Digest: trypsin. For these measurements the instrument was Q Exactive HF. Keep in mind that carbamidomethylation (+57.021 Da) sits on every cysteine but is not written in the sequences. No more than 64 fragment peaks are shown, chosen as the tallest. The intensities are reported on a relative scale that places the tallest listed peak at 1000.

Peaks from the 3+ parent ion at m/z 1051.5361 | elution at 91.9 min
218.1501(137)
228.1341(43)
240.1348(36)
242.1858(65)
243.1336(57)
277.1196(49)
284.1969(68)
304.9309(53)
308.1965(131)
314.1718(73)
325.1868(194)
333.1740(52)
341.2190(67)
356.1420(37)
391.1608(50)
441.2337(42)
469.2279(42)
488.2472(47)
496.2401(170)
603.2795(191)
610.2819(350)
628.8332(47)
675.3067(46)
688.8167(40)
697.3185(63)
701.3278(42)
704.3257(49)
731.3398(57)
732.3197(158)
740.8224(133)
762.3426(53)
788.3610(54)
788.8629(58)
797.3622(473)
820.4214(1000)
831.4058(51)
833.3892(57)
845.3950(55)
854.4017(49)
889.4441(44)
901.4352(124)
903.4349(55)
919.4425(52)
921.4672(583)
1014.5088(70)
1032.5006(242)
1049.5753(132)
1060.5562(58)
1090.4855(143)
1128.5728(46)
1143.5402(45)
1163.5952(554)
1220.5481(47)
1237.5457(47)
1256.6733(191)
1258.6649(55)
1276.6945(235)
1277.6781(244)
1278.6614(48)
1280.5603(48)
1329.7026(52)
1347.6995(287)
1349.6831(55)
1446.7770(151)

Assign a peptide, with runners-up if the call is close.
AELKCETSGNFENLLVALLETPINYDAK, probability 99%

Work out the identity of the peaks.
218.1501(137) y_2
228.1341(43) int. NL
240.1348(36) ?
242.1858(65) int. LK
243.1336(57) int. EL
277.1196(49) int. FE
284.1969(68) int. LVA
304.9309(53) ?
308.1965(131) ?
314.1718(73) b_3
325.1868(194) int. PIN
333.1740(52) y_3
341.2190(67) int. NLL
356.1420(37) ?
391.1608(50) int. NFE
441.2337(42) int. LETP
469.2279(42) ?
488.2472(47) int. PINY
496.2401(170) y_4
603.2795(191) int. PINYD
610.2819(350) y_5
628.8332(47) ?
675.3067(46) ?
688.8167(40) ?
697.3185(63) ?
701.3278(42) ?
704.3257(49) ?
731.3398(57) b_6
732.3197(158) b_13-17^2+
740.8224(133) b_13^2+
762.3426(53) ?
788.3610(54) b_14-18^2+
788.8629(58) b_14-18^2+ iso1
797.3622(473) b_14^2+
820.4214(1000) y_7
831.4058(51) ?
833.3892(57) ?
845.3950(55) b_15-17^2+
854.4017(49) ?
889.4441(44) ?
901.4352(124) ?
903.4349(55) b_16^2+
919.4425(52) ?
921.4672(583) y_8
1014.5088(70) ?
1032.5006(242) y_9-18
1049.5753(132) ?
1060.5562(58) ?
1090.4855(143) b_10
1128.5728(46) ?
1143.5402(45) ?
1163.5952(554) y_10
1220.5481(47) ?
1237.5457(47) b_11
1256.6733(191) ?
1258.6649(55) y_11-18
1276.6945(235) y_11
1277.6781(244) ?
1278.6614(48) ?
1280.5603(48) ?
1329.7026(52) y_12-18
1347.6995(287) y_12
1349.6831(55) ?
1446.7770(151) y_13

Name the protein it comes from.
Annexin (DPMN_098065, A0A9D4R6A9), residues 76 to 103 (shared; other genes: 1).

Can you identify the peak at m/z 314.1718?
m/z: 314.1718 | Ion: b_3 | Description: the first 3 residues (AEL), charge 1+